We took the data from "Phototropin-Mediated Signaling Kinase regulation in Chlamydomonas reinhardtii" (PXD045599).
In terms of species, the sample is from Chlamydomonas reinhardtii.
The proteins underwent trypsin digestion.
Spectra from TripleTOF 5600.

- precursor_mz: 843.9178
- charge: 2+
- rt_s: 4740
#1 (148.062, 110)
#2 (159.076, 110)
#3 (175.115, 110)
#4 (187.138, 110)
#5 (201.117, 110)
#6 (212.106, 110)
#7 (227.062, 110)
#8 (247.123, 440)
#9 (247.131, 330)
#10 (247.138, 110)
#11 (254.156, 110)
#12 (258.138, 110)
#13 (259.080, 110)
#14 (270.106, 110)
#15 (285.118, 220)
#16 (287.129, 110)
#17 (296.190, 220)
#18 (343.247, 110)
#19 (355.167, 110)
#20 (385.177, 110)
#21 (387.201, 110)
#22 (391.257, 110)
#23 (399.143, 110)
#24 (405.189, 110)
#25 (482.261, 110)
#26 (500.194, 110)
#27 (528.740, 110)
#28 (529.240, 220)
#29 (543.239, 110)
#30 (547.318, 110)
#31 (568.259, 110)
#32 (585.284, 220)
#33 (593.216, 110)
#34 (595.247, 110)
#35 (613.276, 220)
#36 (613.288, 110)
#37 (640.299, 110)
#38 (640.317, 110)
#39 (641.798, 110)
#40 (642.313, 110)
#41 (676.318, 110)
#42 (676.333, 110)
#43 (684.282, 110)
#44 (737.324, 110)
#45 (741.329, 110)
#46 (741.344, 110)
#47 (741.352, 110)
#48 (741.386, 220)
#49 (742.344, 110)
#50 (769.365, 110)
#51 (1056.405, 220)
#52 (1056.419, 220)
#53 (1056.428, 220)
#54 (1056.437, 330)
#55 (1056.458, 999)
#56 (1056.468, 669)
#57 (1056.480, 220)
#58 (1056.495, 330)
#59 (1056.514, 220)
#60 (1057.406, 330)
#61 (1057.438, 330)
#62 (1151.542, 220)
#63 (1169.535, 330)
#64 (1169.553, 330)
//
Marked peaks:
| m/z | ion |
|---|---|
| 148.062 | y1+ +E |
| 247.131 | y2+ +V |
| 385.177 | b4+ |
| 500.194 | b5+ +D |
| 613.288 | b6+ +I |
| 741.344 | b7+ +Q |
| 1056.458 | b10+ +EAD |
| 1169.535 | b11+ +I |
| 1056.514 | y10-H2O+ |
| 1151.542 | b11-H2O+ |
| 640.299 | int. PGEDIQ |
Interpretation: TPGEDIQEADIISAVE
Reliability: 99%
Molecular formula: C71H115N17O30; Calculated mass: 1685.7996 Da; Precursor error: +12.7 ppm; Bond coverage: 8 of 15; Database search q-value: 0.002; Termini: one end was not made by the enzyme; Residues whose order the peaks leave open: T1-E4, E8-D10, I12-A14